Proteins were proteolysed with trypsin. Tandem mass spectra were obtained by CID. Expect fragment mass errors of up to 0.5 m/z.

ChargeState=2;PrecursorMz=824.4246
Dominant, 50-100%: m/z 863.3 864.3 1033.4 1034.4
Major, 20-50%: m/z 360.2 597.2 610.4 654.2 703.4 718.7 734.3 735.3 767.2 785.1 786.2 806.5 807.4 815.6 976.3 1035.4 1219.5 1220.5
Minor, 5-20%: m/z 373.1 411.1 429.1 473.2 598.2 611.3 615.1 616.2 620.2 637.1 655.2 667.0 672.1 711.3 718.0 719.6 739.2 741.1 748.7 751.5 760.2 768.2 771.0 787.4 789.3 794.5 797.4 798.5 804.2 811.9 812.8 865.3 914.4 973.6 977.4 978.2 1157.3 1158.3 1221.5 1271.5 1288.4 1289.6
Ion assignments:
  360.2 y(3)
  473.2 y(4)
  620.2 y(5)
  734.3 y(6)
  863.3 y(7)
  976.3 y(8)
  1033.4 y(9)
  1219.5 y(10)
  610.4 y(10)(2+)
  703.4 y(12)(2+)
  429.1 b(4)
  615.1 b(5)
  672.1 b(6)
  914.4 b(8)
  1288.4 b(11)
  411.1 b(4)-H2O
  597.2 b(5)-H2O
  654.2 b(6)-H2O
  767.2 b(7)-H2O
  1157.3 b(10)-H2O
  1271.5 b(11)-NH3
  598.2 b(5)-H2O+i
  616.2 b(5)+i
  655.2 b(6)-H2O+i
  768.2 b(7)-H2O+i
  864.3 y(7)+i
  977.4 y(8)+i
  1034.4 y(9)+i
  1158.3 b(10)-H2O+i
  1289.6 b(11)+i
First choice: ELGEWGIENFLNVK [99%]
Modifications: none | Calculated mass: 1646.8304 Da | Explained intensity: 61% | Bond coverage: 9 of 13 | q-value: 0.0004 | Neutral mass: 1646.835 Da | Stretches of unproven order: E1-L2, G3-E4, N12-K14